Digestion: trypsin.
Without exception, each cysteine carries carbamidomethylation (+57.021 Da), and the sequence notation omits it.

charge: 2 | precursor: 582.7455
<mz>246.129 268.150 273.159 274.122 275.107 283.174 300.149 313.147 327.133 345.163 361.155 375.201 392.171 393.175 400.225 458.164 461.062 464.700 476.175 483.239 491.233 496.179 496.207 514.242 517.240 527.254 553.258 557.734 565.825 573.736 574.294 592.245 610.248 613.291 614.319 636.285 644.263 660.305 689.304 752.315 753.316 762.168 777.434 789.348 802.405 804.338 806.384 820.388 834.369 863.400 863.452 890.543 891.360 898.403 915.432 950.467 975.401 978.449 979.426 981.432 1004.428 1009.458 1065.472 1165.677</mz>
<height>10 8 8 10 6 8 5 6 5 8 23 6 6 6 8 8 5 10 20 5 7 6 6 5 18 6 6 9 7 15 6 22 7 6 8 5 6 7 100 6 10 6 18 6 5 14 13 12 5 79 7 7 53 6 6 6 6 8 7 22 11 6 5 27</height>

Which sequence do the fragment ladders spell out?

The precursor appears at m/z 582.7455 with charge 2+; its neutral mass is 1163.476 Da.

y series, C-terminal end first, starting from the mass of water plus a proton (19.018):
y 392.171: +373.153 = an open gap
y 592.245: +200.074 = possibly A + E
y 689.304: +97.059 = P
y 804.338: +115.034 = D
y 891.360: +87.022 = S
y 1004.428: +113.068 = L/I
Interval from the last y ion to the full peptide (MH+): 160.06 = C(+57.02)

Reading the b ions from the N-terminus, with a proton (1.007) as the start:
b2 274.122: +273.115 = possibly C(+57.02) + L/I, or S + W
b3 361.155: +87.033 = S
b4 476.175: +115.020 = D
b6 644.263: +168.088 = possibly A + P

Joining the ladders at b 644.263 and y 592.245: 71.02 = A
Joining the ladders at b 644.263 and y 392.171: 129.06 = E

These singly charged ions give only part of the sequence: CLSDPAE(373.153 Da). L is written for L/I.

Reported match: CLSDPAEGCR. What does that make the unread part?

373.153 Da is GC(cam)R, whose residues add up to 373.153.
Whole peptide: calculated 1163.470 Da, measured 1163.476.

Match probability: 99%
Assignments:
392.171,y3
592.245,y5
689.304,y6
804.338,y7
891.360,y8
1004.428,y9
274.122,b2
361.155,b3
476.175,b4
644.263,b6
458.164,b4-H2O
246.129,a2
573.736,precursor-H2O(2+)